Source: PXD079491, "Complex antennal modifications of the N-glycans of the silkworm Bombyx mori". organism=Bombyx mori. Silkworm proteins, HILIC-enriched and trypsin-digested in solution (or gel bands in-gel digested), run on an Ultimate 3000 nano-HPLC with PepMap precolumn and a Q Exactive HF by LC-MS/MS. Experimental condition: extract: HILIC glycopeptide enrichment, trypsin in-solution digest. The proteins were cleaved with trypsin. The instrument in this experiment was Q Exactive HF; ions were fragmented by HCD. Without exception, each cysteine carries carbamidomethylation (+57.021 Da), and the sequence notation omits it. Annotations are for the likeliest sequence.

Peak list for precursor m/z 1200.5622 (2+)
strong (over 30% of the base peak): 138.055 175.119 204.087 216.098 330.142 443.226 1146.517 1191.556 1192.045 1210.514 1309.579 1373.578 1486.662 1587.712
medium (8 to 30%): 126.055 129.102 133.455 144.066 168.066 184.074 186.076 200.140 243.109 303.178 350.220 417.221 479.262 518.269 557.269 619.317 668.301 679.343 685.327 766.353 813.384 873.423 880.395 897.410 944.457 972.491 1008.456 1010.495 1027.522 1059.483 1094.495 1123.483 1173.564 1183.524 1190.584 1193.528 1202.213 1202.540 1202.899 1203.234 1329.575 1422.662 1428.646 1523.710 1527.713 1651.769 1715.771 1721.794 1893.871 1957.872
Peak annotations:
- y1, 175.12
- y2, 303.18
- y3, 417.22
- y4, 518.27
- y5, 619.32
- y6, 766.35
- y7, 880.40
- y8, 1008.46
- y9, 1123.48
- y10, 1210.51
- y11, 1373.58
- y12, 1486.66
- y13, 1587.71
- y14, 1715.77
- y16, 1957.87
- b2, 216.10
- b3, 330.14
- b4, 443.23
- b5, 557.27
- b6, 685.33
- b7, 813.38
- b9, 1027.52
- b10, 1190.58
- y8-CH4SO, 944.46
- y9-CH4SO, 1059.48
- y10-CH4SO, 1146.52
- y11-CH4SO, 1309.58
- y12-CH4SO, 1422.66
- y13-CH4SO, 1523.71
- y14-CH4SO, 1651.77
- y16-CH4SO, 1893.87
- b6-NH3, 668.30
- b8-NH3, 897.41
- b9-NH3, 1010.50
- b10-NH3, 1173.56
- parent-NH3++, 1192.05
- NQ internal, 243.11
Likeliest peptide: NTNINQQTLYSDQNM[+15.9949]TTNQR
Reliability: 99%
Elemental formula: C95H154N32O39S
Calculated mass: 2399.0772 Da
Precursor mass error: +13.6 ppm
Matched intensity: 66%
Bond coverage: 18 of 19
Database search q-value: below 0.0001